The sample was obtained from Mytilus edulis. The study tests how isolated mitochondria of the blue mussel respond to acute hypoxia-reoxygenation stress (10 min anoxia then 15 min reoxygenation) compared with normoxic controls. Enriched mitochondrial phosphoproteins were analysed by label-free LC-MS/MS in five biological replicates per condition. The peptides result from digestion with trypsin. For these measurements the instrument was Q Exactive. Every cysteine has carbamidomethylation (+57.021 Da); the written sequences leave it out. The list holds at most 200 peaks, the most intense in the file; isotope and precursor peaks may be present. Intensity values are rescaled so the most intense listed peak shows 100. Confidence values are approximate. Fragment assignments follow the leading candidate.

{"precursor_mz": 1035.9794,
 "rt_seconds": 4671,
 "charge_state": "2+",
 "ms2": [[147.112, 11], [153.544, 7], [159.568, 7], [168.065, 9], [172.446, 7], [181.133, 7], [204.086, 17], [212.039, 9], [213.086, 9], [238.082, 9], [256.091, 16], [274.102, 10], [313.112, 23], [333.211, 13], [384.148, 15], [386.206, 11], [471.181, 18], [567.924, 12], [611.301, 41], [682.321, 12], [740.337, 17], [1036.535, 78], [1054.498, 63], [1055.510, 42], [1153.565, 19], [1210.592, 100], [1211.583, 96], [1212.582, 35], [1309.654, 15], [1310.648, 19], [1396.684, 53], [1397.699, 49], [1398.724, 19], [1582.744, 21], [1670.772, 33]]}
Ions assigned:
147.112,y1
333.211,y3
611.301,y5
740.337,y6
1054.498,y9
1153.565,y10
1210.592,y11
1309.654,y12
1396.684,y13
1582.744,y15
274.102,b3
256.091,b3-18
313.112,b4-18
384.148,b5-18
471.181,b6-18
1310.648,y12 13C
1397.699,y13 13C
Rank 1: EGSGASGESVGVSNLEYDSVK
Confidence: 99%
Modified residues: none
Precursor error: +2.6 ppm
Explained intensity: 55%
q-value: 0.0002
Protein match: Golgin subfamily A member 5 (MEDL_7159, A0A8S3Q686)